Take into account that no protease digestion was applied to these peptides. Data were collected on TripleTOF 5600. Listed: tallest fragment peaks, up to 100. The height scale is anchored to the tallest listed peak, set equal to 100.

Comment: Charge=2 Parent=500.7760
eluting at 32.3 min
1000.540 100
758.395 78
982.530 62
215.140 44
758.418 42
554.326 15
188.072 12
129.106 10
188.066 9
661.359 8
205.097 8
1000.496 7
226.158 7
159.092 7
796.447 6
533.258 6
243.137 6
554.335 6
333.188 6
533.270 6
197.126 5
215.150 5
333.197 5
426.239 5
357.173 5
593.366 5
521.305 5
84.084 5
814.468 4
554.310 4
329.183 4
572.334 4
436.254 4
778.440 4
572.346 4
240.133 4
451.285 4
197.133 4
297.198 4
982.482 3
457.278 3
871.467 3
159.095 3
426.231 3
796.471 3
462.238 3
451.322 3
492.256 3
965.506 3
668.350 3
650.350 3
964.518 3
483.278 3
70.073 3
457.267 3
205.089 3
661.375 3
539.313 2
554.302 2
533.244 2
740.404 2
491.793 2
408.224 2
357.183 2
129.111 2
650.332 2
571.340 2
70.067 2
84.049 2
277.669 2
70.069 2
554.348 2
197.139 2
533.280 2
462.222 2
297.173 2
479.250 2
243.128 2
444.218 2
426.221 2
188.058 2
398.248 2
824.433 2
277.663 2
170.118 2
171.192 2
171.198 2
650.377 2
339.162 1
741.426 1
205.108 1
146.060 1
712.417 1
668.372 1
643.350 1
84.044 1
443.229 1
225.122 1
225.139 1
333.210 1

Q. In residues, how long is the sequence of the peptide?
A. Its length is 8 residues.

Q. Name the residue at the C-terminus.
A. W (tryptophan).

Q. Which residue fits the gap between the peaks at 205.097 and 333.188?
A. The separation is 128.091, consistent with lysine (K) at residue mass 128.095.

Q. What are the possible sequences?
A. ELPKAEKW
Estimated confidence: 99%

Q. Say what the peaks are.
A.
1000.540,precursor
215.140,a2
758.418,y6
554.326,internal-PKAEK
661.359,y5
205.097,y1
159.092,imm. W
796.447,b7
243.137,b2
333.188,y2
533.270,y4
521.305,b5-H2O
329.183,internal-KAE
436.254,y7++
778.440,b7-H2O
457.278,internal-KAEK
426.231,internal-PKAE
462.238,y3
492.256,precursor-NH3++
650.350,b6-H2O
539.313,b5
740.404,y6-H2O
70.067,imm. P
444.218,y3-H2O
668.372,b6
643.350,y5-H2O
84.044,imm. E-H2O
225.122,b2-H2O